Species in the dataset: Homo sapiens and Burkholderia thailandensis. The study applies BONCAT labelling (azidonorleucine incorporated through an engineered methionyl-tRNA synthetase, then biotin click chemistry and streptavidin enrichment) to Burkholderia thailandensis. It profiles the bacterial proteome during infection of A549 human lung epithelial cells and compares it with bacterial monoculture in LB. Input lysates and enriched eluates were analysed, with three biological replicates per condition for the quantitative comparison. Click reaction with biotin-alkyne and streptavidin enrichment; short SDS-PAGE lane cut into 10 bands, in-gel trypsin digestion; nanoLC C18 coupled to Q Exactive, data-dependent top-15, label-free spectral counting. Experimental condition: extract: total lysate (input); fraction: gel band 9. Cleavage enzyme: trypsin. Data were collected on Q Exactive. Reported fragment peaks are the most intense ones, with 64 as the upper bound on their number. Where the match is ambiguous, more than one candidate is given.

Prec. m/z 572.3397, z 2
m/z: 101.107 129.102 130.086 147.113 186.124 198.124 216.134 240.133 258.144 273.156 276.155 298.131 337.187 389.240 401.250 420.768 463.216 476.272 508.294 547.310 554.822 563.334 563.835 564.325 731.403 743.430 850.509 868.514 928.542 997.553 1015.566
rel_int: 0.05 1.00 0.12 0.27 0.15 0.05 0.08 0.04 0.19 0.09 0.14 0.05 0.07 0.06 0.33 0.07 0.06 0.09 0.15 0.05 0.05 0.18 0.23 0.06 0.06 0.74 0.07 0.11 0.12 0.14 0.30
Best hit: KSGKPVASIEK
Confidence in the match: 0.99
Also possible: none found
Elemental formula: C50H90N14O16
Calculated mass: 1142.6659 Da
Error: -0.9 ppm
Bond coverage: 9 of 10
Source protein: Malate dehydrogenase 1 (mdh1, Q2T7J2)
Location: 171-181
Protein's organism: Burkholderia thailandensis
Termini: one end was not made by the enzyme
Ion assignments: [(101.107, "a1"), (129.102, "y1-18"), (130.086, "y1-17"), (147.113, "y1"), (186.124, "int. GK"), (198.124, "b2-18"), (216.134, "b2"), (258.144, "y2-18"), (273.156, "b3"), (276.155, "y2"), (389.240, "y3"), (401.250, "b4"), (476.272, "y4"), (508.294, "y10^2"), (547.310, "y5"), (563.334, "precursor-18^2"), (563.835, "precursor-18^2 iso1"), (743.430, "y7"), (850.509, "b9-18"), (868.514, "b9"), (928.542, "y9"), (1015.566, "y10")]